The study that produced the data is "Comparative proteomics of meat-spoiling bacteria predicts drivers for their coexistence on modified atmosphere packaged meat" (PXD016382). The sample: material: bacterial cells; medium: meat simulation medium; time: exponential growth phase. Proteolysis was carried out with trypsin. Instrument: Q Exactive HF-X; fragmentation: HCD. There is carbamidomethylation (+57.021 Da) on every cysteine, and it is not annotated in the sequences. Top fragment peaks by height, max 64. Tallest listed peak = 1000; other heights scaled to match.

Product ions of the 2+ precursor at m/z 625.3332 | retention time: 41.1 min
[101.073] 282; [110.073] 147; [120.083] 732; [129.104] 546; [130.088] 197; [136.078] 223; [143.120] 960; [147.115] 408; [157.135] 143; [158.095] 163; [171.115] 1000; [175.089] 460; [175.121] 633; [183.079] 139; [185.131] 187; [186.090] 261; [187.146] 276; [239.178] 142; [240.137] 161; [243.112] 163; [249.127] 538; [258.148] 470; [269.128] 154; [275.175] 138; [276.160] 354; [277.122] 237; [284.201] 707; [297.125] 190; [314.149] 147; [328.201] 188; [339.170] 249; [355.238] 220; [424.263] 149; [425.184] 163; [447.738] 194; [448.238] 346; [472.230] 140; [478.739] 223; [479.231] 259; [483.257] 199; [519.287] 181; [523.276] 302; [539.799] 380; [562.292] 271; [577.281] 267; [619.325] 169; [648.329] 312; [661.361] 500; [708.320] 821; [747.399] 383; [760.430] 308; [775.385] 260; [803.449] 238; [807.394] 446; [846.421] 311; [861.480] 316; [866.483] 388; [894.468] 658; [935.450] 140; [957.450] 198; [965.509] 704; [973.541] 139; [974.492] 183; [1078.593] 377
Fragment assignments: {"y1-H2O": 129.104, "y1-NH3": 130.088, "y1": 147.115, "y2-H2O": 258.148, "y2": 276.160, "b4-H2O": 472.230, "y10-H2O++": 523.276, "y6": 562.292, "y7": 661.361, "y8": 760.430, "y9": 861.480}
Hits:
1) VSW(ox)TVVAASGEK (70%)
Precursor neutral mass: 1248.652 Da